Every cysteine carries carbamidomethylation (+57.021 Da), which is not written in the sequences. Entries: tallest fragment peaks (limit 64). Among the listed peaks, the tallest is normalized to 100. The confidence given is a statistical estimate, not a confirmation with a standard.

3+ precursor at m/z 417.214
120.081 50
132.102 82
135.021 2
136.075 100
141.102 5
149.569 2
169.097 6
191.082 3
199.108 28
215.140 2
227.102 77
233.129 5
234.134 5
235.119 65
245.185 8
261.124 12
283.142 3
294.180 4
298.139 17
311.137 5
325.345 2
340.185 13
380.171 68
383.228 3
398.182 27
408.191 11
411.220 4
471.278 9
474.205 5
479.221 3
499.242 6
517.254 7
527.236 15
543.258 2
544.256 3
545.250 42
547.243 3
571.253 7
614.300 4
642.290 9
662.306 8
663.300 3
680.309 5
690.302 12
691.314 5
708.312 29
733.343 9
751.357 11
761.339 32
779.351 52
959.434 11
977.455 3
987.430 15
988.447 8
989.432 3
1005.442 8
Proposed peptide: HPYFYAPELL
Confidence: 99%
Could also be: none
Intensity explained: 89% | Bonds covered: 7 of 9 | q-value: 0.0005 | Termini: one end was not made by the enzyme | Order not fixed by the main ion series: H1-P2, P7-E8
Fragment ions: {"immonium F": 120.08, "y1+": 132.10, "immonium Y": 136.08, "int. AP-CO": 141.10, "int. AP": 169.10, "int. PE-CO": 199.11, "int. PE": 227.10, "int. PY-CO": 233.13, "b2+": 235.12, "y2+": 245.19, "int. PY": 261.12, "int. YF-CO": 283.14, "int. APE": 298.14, "int. YF": 311.14, "int. PEL": 340.19, "b3-H2O+": 380.17, "b3+": 398.18, "int. PYF": 408.19, "y4+": 471.28, "int. YFY": 474.21, "a4+": 517.25, "b4-H2O+": 527.24, "b4+": 545.25, "int. PYFY": 571.25, "int. PYFYA": 642.29, "b5-H2O+": 690.30, "b5+": 708.31, "a6+": 751.36, "b6-H2O+": 761.34, "b6+": 779.35, "a8+": 977.46, "b8-H2O+": 987.43, "b8+": 1005.44}

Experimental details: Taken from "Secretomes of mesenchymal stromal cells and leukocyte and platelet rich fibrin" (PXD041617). The sample was prepared from Homo sapiens. Sample details: material: L-PRF conditioned medium; extract: conditioned medium, 3 kDa ultrafiltration. The protease used was trypsin. For these measurements the instrument was LTQ Orbitrap Elite and fragmentation was done by HCD.